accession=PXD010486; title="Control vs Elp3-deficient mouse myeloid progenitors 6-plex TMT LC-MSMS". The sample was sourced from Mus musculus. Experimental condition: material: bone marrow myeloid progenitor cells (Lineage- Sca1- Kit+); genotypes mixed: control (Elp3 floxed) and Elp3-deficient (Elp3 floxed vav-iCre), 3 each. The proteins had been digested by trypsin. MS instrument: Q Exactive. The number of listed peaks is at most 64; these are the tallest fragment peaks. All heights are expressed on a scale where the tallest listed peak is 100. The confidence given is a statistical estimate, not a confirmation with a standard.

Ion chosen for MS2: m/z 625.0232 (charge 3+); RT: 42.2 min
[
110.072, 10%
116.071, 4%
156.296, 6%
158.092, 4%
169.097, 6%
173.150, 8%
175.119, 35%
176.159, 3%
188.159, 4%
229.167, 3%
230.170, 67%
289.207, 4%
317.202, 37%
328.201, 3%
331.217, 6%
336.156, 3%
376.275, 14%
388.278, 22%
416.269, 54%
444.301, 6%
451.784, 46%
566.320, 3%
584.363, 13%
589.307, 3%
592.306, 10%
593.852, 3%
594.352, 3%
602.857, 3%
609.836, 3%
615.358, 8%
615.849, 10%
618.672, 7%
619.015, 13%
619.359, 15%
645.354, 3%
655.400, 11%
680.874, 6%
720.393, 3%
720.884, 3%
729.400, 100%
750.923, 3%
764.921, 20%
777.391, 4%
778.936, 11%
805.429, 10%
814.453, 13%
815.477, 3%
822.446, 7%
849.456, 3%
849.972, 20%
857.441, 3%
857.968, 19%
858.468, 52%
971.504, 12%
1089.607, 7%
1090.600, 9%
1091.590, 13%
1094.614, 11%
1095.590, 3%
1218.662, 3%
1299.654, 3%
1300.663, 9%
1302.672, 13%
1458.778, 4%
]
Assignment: [TMT6plex]-SVPAASGGDK[TMT6plex]EAVAR [99%]
Molecular formula: C74[13C]8H139N21[15N]2O26
Calculated monoisotopic mass: 1872.0471 Da
Precursor mass error: +0.4 ppm
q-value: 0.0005
Peak assignments:
[
110.072, 10% <none>
116.071, 4% <none>
156.296, 6% <none>
158.092, 4% <y1-NH3>
169.097, 6% <internal PA>
173.150, 8% <none>
175.119, 35% <y1>
176.159, 3% <none>
188.159, 4% <none>
229.167, 3% <none>
230.170, 67% <cleaved tag>
289.207, 4% <a1>
317.202, 37% <b1>
328.201, 3% <y3-NH3>
331.217, 6% <none>
336.156, 3% <none>
376.275, 14% <none>
388.278, 22% <a2>
416.269, 54% <b2>
444.301, 6% <none>
451.784, 46% <y6(2+)>
566.320, 3% <y9(2+)>
584.363, 13% <b4>
589.307, 3% <none>
592.306, 10% <none>
593.852, 3% <none>
594.352, 3% <none>
602.857, 3% <none>
609.836, 3% <y10(2+)>
615.358, 8% <none>
615.849, 10% <none>
618.672, 7% <none>
619.015, 13% <prec-H2O(3+)>
619.359, 15% <none>
645.354, 3% <y11(2+)>
655.400, 11% <b5>
680.874, 6% <y12(2+)>
720.393, 3% <b11-H2O(2+)>
720.884, 3% <b11-NH3(2+)>
729.400, 100% <b11(2+)>
750.923, 3% <none>
764.921, 20% <b12(2+)>
777.391, 4% <none>
778.936, 11% <y14(2+)>
805.429, 10% <none>
814.453, 13% <b13(2+)>
815.477, 3% <none>
822.446, 7% <none>
849.456, 3% <none>
849.972, 20% <b14(2+)>
857.441, 3% <none>
857.968, 19% <none>
858.468, 52% <none>
971.504, 12% <b9>
1089.607, 7% <none>
1090.600, 9% <none>
1091.590, 13% <none>
1094.614, 11% <none>
1095.590, 3% <none>
1218.662, 3% <y10>
1299.654, 3% <none>
1300.663, 9% <none>
1302.672, 13% <none>
1458.778, 4% <none>
]